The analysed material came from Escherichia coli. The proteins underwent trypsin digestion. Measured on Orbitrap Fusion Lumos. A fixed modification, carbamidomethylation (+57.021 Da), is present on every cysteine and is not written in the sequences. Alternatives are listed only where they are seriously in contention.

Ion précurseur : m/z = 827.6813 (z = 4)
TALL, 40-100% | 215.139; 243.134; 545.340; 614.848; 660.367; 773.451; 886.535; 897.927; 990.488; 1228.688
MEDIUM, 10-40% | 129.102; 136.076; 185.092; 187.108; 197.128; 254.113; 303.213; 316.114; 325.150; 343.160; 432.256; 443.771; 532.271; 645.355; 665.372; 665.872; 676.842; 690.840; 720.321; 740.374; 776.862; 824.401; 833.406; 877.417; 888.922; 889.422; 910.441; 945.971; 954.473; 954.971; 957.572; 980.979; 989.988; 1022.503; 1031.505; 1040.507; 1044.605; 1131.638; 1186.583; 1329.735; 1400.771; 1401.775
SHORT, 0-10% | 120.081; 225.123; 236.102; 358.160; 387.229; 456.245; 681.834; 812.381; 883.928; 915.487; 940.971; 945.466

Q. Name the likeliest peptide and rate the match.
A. ELLTQMGHLYGHVADELATPSSAILDIERK
ID confidence: 99%

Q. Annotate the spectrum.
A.
y2	303.213
y3	432.256
y4	545.340
y5	660.367
y6	773.451
y6++	387.229
y7	886.535
y7++	443.771
y8	957.572
y9	1044.605
y10	1131.638
y11	1228.688
y11++	614.848
y12	1329.735
y12++	665.372
y13	1400.771
b2	243.134
b8	910.441
b10	1186.583
b12++	690.840
b13++	740.374
b15++	833.406
b16++	897.927
b17++	954.473
b18++	989.988
b19++	1040.507
y1-H2O	129.102
b2-H2O	225.123
b12-H2O++	681.834
b15-H2O++	824.401
b16-H2O++	888.922
b16-NH3++	889.422
b17-H2O++	945.466
b18-H2O++	980.979
b19-H2O++	1031.505
a2	215.139
int. PS	185.092
int. ADE	316.114
int. PSSA	343.160
int. DEL	358.160
int. PSSAI	456.245
immonium Y	136.076
y12++ isotope	665.872
b17-H2O++ isotope	945.971
b17++ isotope	954.971
b18++ isotope	990.488
y13 isotope	1401.775

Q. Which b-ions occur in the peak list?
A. b2, b8, b10, b12, b13, b15, b16, b17, b18 and b19.

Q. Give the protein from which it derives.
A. Aspartate-semialdehyde dehydrogenase (asd, P0A9R0), residues 174 to 203.

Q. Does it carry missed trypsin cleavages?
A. The missed-cleavage count is 1, with no cut after R29.